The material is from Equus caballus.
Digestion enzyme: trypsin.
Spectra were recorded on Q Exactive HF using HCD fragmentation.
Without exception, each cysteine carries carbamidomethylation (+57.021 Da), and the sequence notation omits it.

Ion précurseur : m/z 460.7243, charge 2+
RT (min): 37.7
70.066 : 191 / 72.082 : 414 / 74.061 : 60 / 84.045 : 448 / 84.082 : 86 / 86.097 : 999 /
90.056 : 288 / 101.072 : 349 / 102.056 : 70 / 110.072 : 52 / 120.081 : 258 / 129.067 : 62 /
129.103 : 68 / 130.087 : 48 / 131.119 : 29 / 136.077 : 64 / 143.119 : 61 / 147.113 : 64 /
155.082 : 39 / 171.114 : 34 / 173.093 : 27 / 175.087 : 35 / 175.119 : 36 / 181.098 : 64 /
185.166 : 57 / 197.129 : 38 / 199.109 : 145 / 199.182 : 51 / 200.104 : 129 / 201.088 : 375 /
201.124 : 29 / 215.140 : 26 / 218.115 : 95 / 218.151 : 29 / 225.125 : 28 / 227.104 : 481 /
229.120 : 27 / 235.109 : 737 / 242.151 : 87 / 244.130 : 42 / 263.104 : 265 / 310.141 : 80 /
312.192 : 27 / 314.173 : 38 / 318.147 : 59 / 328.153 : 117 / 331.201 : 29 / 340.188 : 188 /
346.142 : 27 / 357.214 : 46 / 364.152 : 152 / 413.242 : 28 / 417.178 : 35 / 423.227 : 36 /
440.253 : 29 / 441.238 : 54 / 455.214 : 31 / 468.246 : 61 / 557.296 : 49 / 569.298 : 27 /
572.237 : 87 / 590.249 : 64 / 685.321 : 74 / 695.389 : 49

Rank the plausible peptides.
DFTPELQA, very likely, 95%

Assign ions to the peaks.
70.066 = imm. P; 74.061 = imm. T; 84.045 = imm. E-H2O; 86.097 = imm. L/I; 90.056 = y1; 101.072 = imm. Q; 102.056 = imm. E; 120.081 = imm. F; 171.114 = int(TP-CO); 181.098 = int(TP-H2O); 199.109 = int(TP); 200.104 = y2-H2O; 201.088 = y2-NH3; 218.115 = y2; 227.104 = int(PE); 235.109 = a2; 242.151 = int(LQ); 263.104 = b2; 310.141 = int(TPE-H2O); 314.173 = y3-NH3; 328.153 = int(TPE); 331.201 = y3; 340.188 = int(PEL); 346.142 = b3-H2O; 364.152 = b3; 441.238 = int(TPEL); 468.246 = int(PELQ); 557.296 = y5; 572.237 = b5-H2O; 590.249 = b5; 685.321 = b6-H2O

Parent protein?
Hemoglobin subunit beta (HBB, P02062), residues 121 to 128.

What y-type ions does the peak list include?
y1, y2, y3 and y5.